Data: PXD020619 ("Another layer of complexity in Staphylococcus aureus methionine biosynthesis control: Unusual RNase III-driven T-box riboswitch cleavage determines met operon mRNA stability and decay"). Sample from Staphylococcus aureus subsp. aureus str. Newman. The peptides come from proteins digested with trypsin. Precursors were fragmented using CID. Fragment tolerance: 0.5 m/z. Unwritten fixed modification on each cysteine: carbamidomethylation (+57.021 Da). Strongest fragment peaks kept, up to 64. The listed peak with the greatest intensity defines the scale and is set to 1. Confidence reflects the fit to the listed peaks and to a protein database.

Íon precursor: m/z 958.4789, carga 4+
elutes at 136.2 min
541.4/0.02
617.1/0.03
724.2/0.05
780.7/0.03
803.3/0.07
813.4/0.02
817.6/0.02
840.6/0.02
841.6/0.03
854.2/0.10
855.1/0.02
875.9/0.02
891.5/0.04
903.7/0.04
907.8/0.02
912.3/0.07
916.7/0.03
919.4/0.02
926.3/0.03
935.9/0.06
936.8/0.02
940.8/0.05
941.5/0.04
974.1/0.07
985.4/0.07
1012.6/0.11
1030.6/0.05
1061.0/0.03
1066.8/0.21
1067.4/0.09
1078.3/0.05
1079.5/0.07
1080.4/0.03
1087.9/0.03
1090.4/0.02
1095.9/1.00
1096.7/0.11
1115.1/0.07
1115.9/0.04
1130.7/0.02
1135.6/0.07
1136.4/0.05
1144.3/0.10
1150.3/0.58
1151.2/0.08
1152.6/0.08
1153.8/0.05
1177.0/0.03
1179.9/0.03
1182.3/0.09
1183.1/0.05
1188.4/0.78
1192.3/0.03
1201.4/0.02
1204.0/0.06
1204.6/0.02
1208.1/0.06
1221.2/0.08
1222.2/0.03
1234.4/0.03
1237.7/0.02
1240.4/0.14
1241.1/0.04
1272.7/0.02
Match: LGVNYSYDDATLLK[+8.0142]DADYVFLGTK[+8.0142]PHDFDALATR[+10.0083] (0.99)
Formula: C155[13C]18H258N34[15N]8O55 | Theoretical neutral mass: 3829.9049 Da | Mass error: -4.8 ppm | Bonds covered: 9 of 33 | From protein: Pyrroline-5-carboxylate reductase (proC, Q99TZ0) | Protein positions: 48-81 | Measured neutral mass: 3829.886 Da | Order not fixed by the main ion series: L1-N4, D9-V19, F20-K24, P25-D27, F28-D29, A30-R34
Fragment assignments: {"y_5": 541.4, "y_7": 803.3, "y_15²⁺": 854.2, "b_8": 912.3, "y_27³⁺": 1012.6, "y_28³⁺": 1066.8, "y_29³⁺": 1095.9, "y_30³⁺": 1150.3, "y_10": 1152.6, "y_10 M+1": 1153.8, "y_32³⁺ or b_22²⁺": 1221.2}